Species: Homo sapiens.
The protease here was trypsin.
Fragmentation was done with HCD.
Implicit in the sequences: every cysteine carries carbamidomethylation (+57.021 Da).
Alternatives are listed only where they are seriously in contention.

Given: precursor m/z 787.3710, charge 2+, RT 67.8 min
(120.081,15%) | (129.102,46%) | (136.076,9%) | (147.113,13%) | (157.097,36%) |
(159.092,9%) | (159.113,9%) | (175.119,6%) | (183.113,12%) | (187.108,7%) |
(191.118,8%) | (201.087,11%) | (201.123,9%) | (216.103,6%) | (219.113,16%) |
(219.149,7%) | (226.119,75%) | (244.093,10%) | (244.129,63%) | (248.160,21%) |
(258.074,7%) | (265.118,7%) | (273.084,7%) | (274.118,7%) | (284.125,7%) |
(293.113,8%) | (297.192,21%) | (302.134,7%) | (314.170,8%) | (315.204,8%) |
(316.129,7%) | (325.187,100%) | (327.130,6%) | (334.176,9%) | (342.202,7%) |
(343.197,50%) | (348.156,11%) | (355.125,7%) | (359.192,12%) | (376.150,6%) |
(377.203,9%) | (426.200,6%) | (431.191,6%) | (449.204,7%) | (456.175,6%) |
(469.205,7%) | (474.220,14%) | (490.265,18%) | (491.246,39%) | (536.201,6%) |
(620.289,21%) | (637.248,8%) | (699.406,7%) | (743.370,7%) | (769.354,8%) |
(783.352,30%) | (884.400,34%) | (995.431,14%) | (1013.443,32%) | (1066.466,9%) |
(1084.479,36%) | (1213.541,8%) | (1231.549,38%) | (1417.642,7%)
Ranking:
- (+43.01)-LSVFAETYENETK, 0.99
Modified residues: carbamylation on the N-terminus | Mass error: -2.1 ppm | Share of listed intensity explained: 82% | Species: Homo sapiens | Observed mass: 1572.727 Da
Matched peaks:
Imm-F	120.081
a1	129.102
Imm-Y	136.076
y1	147.113
b1	157.097
int SV-CO	159.113
int SV	187.108
int FA-CO	191.118
int AE	201.087
int FA	219.113
b2-H2O	226.119
int EN	244.093
b2	244.129
y2	248.160
int TY	265.118
int AET-H2O	284.125
int YE	293.113
int AET	302.134
a3	315.204
b3-H2O	325.187
int SVF	334.176
b3	343.197
int FAE	348.156
y3-H2O	359.192
y3	377.203
int FAET	449.204
y4-NH3	474.220
b4	490.265
y4	491.246
int YENE	536.201
y5	620.289
y6	783.352
y7	884.400
y8-H2O	995.431
y8	1013.443
y9-H2O	1066.466
y9	1084.479
y10-H2O	1213.541
y10	1231.549
y12	1417.642